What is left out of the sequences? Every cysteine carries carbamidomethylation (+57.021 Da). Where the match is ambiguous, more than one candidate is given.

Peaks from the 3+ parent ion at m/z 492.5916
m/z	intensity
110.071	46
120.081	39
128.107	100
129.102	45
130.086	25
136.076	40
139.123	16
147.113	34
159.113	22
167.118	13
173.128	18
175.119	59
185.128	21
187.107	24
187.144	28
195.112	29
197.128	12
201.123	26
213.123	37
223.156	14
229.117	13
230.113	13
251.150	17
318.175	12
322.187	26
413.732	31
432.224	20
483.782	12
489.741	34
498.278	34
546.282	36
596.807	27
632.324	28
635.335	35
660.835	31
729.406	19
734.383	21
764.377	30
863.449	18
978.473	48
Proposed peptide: [Acetyl]-LGATIDVEHSHVR [0.80]; else anything else [0.20]
Observed mass: 1474.753 Da
Interpreted peaks:
175.12: y1
498.28: y4
635.34: y5
318.18: y5²⁺
764.38: y6
863.45: y7
432.22: y7²⁺
546.28: y9²⁺
596.81: y10²⁺
632.32: y11²⁺
660.84: y12²⁺
213.12: b2
489.74: b9²⁺
195.11: b2-H2O
128.11: a1
185.13: a2
201.12: int(ID-CO)
229.12: int(ID)
230.11: int(GAT)
110.07: imm H

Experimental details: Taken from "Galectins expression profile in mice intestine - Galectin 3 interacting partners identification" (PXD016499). This one is from Mus musculus. The sample: strain: C57BL/6; material: jejunum enterocytes. Proteins were subjected to digestion with trypsin. Tandem mass spectra were obtained by HCD.